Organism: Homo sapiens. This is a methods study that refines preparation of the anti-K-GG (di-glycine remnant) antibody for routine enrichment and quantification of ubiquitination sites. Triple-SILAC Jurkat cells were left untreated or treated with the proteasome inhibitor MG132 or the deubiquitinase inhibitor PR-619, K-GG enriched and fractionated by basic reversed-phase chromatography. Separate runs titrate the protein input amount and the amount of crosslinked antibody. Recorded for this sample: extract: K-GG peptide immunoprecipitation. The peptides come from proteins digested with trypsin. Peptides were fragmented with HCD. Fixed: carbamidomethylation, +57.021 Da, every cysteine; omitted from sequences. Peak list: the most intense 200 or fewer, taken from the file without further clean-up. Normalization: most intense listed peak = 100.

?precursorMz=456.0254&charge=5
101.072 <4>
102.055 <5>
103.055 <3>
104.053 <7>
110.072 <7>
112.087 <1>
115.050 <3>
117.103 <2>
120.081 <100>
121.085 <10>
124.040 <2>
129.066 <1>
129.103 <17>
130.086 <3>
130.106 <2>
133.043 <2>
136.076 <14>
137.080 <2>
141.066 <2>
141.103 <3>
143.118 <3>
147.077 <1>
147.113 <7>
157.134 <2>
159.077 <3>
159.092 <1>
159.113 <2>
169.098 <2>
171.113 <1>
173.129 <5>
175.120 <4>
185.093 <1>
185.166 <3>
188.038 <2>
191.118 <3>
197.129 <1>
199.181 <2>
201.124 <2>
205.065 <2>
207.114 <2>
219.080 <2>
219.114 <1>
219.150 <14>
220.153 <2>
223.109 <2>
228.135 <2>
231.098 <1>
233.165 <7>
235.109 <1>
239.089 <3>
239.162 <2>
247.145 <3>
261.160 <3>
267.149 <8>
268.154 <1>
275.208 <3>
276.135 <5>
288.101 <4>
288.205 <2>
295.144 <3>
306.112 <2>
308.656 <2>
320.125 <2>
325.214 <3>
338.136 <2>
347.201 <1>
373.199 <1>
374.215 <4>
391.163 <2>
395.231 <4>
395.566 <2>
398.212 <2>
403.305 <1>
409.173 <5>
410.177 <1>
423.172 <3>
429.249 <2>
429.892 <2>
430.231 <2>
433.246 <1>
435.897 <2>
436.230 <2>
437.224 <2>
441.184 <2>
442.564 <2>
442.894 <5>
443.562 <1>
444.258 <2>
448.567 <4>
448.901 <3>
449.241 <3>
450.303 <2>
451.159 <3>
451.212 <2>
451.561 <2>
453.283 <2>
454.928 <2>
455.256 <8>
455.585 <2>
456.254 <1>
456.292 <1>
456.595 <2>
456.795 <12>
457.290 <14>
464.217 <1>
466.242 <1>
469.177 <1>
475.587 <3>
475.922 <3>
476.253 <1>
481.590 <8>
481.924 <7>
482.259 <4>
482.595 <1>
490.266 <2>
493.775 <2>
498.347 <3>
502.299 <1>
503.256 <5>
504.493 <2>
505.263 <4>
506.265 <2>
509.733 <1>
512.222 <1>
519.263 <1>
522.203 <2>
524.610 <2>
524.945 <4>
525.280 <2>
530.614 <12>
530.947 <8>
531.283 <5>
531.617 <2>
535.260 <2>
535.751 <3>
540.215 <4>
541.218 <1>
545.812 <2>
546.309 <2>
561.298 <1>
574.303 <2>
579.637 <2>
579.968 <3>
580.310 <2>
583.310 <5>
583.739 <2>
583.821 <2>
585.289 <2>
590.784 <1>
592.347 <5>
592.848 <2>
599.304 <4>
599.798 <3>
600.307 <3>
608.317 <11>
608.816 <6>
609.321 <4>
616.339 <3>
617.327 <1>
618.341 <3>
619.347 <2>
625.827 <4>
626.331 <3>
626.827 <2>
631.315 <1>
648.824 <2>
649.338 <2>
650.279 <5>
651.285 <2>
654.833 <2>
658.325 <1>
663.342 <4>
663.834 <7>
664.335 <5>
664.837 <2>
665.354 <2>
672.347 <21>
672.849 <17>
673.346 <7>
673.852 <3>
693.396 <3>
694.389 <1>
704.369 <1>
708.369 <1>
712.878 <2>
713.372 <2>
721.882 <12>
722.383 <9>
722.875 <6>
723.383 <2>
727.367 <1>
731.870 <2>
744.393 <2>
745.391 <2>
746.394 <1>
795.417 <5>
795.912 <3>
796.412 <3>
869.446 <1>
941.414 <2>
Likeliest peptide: MSSYAFFVQTCREEHKKK
P(correct): 90%
Modified residues: only the fixed ones
Chemical formula: C100H154N28O29S2
Error: +1.2 ppm
Order not fixed by the main ion series: M1-S2, T10-H15
Identified fragments: 147.113: y1+ | 275.208: y2+ | 403.305: y3+ | 608.317: y9++ | 672.347: y10++ | 448.567: y10+++ | 721.882: y11++ | 481.590: y11+++ | 795.417: y12++ | 530.614: y12+++ | 579.637: y13+++ | 219.080: b2+ | 306.112: b3+ | 469.177: b4+ | 540.215: b5+ | 129.103: y1-H2O+ | 130.086: y1-NH3+ | 663.342: y10-H2O++ | 663.834: y10-NH3++ | 712.878: y11-H2O++ | 713.372: y11-NH3++ | 288.101: b3-H2O+ | 522.203: b5-H2O+ | 441.184: a4+ | 512.222: a5+ | 191.118: int AF-CO | 207.114: int YA-CO | 219.114: int AF | 219.150: int FV-CO | 228.135: int VQ | 235.109: int YA | 247.145: int FV | 267.149: int FF-CO | 295.144: int FF | 320.125: int SSY-H2O | 338.136: int SSY | 409.173: int SSYA | 476.253: int FVQT | 101.072: immonium Q | 102.055: immonium E | 104.053: immonium M | 110.072: immonium H | 112.087: immonium R-NH3 | 120.081: immonium F | 133.043: immonium C(cam) | 136.076: immonium Y | 121.085: immonium F iso1 | 130.106: y1-H2O+ iso1 | 137.080: immonium Y iso1 | 220.153: int FV-CO iso1 | 268.154: int FF-CO iso1 | 410.177: int SSYA iso1 | 448.901: y10+++ iso1 | 481.924: y11+++ iso1 | 482.259: y11+++ iso2 | 482.595: y11+++ iso3 | 530.947: y12+++ iso1 | 531.283: y12+++ iso2 | 531.617: y12+++ iso3 | 541.218: b5+ iso1 | 579.968: y13+++ iso1 | 608.816: y9++ iso1 | 609.321: y9++ iso2 | 664.335: y10-NH3++ iso1 | 664.837: y10-NH3++ iso2 | 672.849: y10++ iso1 | 673.346: y10++ iso2 | 673.852: y10++ iso3 | 722.383: y11++ iso1 | 795.912: y12++ iso1 | 796.412: y12++ iso2